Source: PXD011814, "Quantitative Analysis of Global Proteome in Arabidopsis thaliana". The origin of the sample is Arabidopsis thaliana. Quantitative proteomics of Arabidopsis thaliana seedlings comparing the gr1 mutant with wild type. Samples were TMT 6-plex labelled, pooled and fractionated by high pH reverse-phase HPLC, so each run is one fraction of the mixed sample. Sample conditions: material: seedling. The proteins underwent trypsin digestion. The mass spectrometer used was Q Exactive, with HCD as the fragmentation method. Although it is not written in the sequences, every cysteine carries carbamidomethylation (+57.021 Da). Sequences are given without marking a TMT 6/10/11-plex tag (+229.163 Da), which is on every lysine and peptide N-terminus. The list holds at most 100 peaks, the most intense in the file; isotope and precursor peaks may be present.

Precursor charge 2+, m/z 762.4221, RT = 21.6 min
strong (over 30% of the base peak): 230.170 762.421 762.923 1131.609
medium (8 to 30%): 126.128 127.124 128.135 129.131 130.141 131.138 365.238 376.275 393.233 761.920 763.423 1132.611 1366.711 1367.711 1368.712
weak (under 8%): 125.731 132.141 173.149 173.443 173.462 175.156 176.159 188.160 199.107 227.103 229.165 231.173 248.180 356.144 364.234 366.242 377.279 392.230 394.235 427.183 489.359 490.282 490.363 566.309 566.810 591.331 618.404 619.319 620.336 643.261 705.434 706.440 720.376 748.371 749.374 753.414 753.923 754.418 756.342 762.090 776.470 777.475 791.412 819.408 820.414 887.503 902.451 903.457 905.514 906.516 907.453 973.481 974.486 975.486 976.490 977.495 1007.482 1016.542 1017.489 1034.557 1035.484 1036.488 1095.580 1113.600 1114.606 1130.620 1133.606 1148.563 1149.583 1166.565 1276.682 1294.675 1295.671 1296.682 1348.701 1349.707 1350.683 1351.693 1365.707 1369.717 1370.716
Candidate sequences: {"YPEEASELK": "99%"}
Formula: C63[13C]8H112N12[15N]2O22; Theoretical neutral mass: 1522.8285 Da; Cleavages seen: 8 of 8; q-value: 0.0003; Neutral mass: 1522.830 Da; Order taken from the database: none
Matched peaks:
| m/z | ion |
|---|---|
| 126.128 | reporter |
| 127.124 | reporter |
| 128.135 | reporter |
| 129.131 | reporter |
| 130.141 | reporter |
| 131.138 | reporter |
| 132.141 | reporter isotope |
| 199.107 | int(PE-CO) |
| 227.103 | int(PE) |
| 230.170 | whole tag |
| 231.173 | whole tag isotope |
| 356.144 | int(PEE) |
| 365.238 | a1 |
| 366.242 | a1 isotope |
| 376.275 | y1 |
| 377.279 | y1 isotope |
| 393.233 | b1 |
| 394.235 | b1 isotope |
| 427.183 | int(PEEA) |
| 489.359 | y2 |
| 490.282 | b2 |
| 490.363 | y2 isotope |
| 566.309 | y8(2+) |
| 566.810 | y8(2+) isotope |
| 591.331 | a3 |
| 618.404 | y3 |
| 643.261 | int(PEEASE) |
| 705.434 | y4 |
| 706.440 | y4 isotope |
| 720.376 | a4 |
| 748.371 | b4 |
| 749.374 | b4 isotope |
| 753.414 | p-H2O(2+) |
| 762.421 | p(2+) |
| 762.923 | p(2+) isotope |
| 763.423 | p(2+) 2nd isotope |
| 776.470 | y5 |
| 777.475 | y5 isotope |
| 791.412 | a5 |
| 819.408 | b5 |
| 820.414 | b5 isotope |
| 887.503 | y6-H2O |
| 905.514 | y6 |
| 906.516 | y6 isotope |
| 1007.482 | a7 |
| 1016.542 | y7-H2O |
| 1034.557 | y7 |
| 1035.484 | b7 |
| 1036.488 | b7 isotope |
| 1113.600 | y8-H2O |
| 1114.606 | y8-H2O isotope |
| 1131.609 | y8 |
| 1132.611 | y8 isotope |
| 1133.606 | y8 2nd isotope |
| 1148.563 | b8 |